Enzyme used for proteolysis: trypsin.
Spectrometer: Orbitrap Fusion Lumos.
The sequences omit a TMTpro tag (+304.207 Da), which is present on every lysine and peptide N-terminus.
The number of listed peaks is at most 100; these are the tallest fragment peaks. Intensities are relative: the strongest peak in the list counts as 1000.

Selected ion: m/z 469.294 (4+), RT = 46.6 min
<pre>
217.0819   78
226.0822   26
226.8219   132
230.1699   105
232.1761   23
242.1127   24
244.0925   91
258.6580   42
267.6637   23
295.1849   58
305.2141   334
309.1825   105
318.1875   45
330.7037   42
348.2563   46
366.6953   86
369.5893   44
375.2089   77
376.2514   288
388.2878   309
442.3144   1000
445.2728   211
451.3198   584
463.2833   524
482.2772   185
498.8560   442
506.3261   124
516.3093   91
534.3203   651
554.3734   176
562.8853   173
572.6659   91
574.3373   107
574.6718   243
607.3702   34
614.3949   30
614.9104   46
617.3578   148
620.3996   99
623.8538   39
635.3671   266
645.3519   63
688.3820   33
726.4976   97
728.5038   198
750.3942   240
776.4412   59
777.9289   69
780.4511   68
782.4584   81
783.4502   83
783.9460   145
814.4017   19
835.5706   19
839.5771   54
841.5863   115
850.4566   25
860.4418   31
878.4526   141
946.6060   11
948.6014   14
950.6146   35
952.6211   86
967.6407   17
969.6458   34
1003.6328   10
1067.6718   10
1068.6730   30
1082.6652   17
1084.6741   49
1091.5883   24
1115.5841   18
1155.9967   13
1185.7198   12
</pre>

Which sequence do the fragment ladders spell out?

The precursor ion at m/z 469.294 carries charge 4+, so its neutral mass is 1873.147 Da.

The b ladder begins at 1.007 (a proton) and is read from the N-terminus:
b1 376.2514: +375.2441 = A with the terminal +304.21
b2 463.2833: +87.0319 = S
b3 534.3203: +71.0370 = A
b4 635.3671: +101.0468 = T
b5 750.3942: +115.0271 = D
b6 878.4526: +128.0584 = Q
Last b ion to whole peptide (MH+, less water): 977.69 = a stretch that the mass alone does not identify

Combined: ASATDQ(977.69 Da). These steps give only the mass of each gap.

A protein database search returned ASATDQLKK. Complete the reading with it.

977.69 = LK[+304.2071]K[+304.2071] (calculated 977.688)
Peptide mass: 1873.145 Da (calculated).

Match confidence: secure, 99%
Identified fragments:
451.3198	y1
442.3144	y2^2
498.8560	y3^2
562.8853	y4^2
620.3996	y5^2
376.2514	b1
463.2833	b2
534.3203	b3
635.3671	b4
750.3942	b5
878.4526	b6
554.3734	y4-NH3^2
445.2728	b2-H2O
516.3093	b3-H2O
617.3578	b4-H2O
860.4418	b6-H2O
348.2563	a1
506.3261	a3
607.3702	a4
850.4566	a6
217.0819	int TD
244.0925	int DQ
305.2141	whole tag